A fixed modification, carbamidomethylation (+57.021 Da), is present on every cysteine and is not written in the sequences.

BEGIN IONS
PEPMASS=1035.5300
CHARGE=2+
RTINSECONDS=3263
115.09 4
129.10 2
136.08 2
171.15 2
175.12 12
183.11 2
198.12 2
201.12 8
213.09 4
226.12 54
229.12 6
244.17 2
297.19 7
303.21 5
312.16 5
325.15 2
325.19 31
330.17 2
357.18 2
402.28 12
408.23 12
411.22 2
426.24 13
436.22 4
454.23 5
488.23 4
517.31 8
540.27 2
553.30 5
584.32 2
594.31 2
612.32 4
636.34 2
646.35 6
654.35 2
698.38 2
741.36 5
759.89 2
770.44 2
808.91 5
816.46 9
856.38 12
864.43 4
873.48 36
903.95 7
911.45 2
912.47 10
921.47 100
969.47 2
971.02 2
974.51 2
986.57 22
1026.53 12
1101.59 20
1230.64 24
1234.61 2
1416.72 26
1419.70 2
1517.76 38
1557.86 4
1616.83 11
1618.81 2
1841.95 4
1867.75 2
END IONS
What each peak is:
ion	m/z
y1 +R	175.12
y2 +K	303.21
y3 +V	402.28
y4 +D	517.31
y5 +E	646.35
y7 +GL	816.46
y8 +G	873.48
y9 +I	986.57
y10 +D	1101.59
y11 +E	1230.64
y12 +W	1416.72
y13 +T	1517.76
y14 +V	1616.83
y14^2	808.91
y16 +PQ	1841.95
y16^2	921.47
y17^2 +V	971.02
b2 +EV	229.12
b4 +PQ	454.23
b5 +V	553.30
b6 +T	654.35
b8 +WE	969.47
y15-NH3^2	864.43
y16-H2O^2	912.47
b4-H2O	436.22
b6-H2O	636.34
a2	201.12
a4	426.24
precursor-H2O^2	1026.53
int. PQ-CO	198.12
int. PQ	226.12
int. VPQ	325.19
int. GGLE	357.18
int. PQVTW	612.32
int. PQVTWE	741.36
Ranking:
1) EVPQVTWEDIGGLEDVKR 0.99
Elemental formula: C91H144N24O31
Mass error: +1.2 ppm
Explained intensity: 84%
Bonds covered: 15 of 17
Source protein: Transitional endoplasmic reticulum ATPase (VCP, P55072)
Protein positions: 470-487
Taxon: Homo sapiens
Residues the ladder does not order: P3-Q4, G12-L13

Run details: Organism(s): Homo sapiens. Fragmented by HCD.